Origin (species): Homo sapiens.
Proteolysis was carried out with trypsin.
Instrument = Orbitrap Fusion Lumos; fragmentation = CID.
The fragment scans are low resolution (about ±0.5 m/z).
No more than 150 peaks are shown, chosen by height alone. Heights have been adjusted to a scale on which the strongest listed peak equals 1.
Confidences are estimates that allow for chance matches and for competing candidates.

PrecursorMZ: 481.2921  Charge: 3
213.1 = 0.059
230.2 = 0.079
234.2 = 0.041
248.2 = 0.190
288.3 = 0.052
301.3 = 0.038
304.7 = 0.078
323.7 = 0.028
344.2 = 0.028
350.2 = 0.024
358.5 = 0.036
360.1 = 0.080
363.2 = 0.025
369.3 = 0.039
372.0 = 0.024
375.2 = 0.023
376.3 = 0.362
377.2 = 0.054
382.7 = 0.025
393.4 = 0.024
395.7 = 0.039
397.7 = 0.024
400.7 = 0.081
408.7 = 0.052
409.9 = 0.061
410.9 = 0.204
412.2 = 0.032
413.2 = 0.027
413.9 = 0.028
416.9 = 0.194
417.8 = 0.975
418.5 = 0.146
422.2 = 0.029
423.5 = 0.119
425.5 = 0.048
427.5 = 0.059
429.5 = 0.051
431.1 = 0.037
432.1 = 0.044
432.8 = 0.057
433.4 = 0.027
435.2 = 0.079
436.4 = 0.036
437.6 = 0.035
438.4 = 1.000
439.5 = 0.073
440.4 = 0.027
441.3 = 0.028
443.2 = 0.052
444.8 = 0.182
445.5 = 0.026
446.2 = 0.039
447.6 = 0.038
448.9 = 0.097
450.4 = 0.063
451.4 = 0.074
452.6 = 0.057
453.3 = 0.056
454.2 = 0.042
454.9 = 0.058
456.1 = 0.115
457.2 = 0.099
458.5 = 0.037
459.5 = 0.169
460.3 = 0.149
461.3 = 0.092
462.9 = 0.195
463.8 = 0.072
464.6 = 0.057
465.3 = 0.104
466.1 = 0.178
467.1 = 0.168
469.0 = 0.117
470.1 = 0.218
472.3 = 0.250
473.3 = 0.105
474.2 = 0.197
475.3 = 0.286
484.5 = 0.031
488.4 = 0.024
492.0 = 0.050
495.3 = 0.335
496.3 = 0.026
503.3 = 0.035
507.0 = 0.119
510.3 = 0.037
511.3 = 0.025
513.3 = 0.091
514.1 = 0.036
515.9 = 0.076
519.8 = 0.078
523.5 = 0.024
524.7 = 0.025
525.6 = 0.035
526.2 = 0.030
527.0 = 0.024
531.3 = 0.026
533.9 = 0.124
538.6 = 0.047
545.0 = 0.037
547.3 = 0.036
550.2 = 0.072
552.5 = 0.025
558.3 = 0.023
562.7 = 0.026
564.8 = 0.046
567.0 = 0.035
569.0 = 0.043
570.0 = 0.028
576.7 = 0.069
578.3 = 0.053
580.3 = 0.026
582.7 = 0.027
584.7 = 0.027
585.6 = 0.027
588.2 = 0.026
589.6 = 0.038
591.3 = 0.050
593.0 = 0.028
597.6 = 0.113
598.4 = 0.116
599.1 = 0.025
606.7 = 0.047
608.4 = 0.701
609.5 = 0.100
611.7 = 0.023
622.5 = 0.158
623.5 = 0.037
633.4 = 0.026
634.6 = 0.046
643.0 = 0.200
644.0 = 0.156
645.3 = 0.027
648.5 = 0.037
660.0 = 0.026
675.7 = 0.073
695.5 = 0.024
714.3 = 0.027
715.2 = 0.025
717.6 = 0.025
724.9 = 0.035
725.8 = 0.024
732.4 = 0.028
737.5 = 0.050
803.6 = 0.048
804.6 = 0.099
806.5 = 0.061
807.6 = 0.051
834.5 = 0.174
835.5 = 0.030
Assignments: 248.2 = b2++, 376.3 = y1, 377.2 = y1 iso1, 410.9 = b5++, 417.8 = y5++, 495.3 = b2, 496.3 = b2 iso1, 533.9 = b7++ or y7-H2O++, 608.4 = b3, 609.5 = b3 iso1, 622.5 = y3, 623.5 = y3 iso1, 737.5 = y4, 834.5 = y5, 835.5 = y5 iso1
First choice: [TMT6plex]-QHLPDFVK[TMT6plex], high
Mods: a TMT 6/10/11-plex tag on the N-terminus and a TMT 6/10/11-plex tag on K8
Formula: C62[13C]8H110N14[15N]2O16
Error: +3.5 ppm
Backbone bonds with an ion: 5 of 7
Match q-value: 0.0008
Protein match: Centrosome-associated protein 350 (CEP350, Q5VT06)
Precursor neutral mass: 1440.854 Da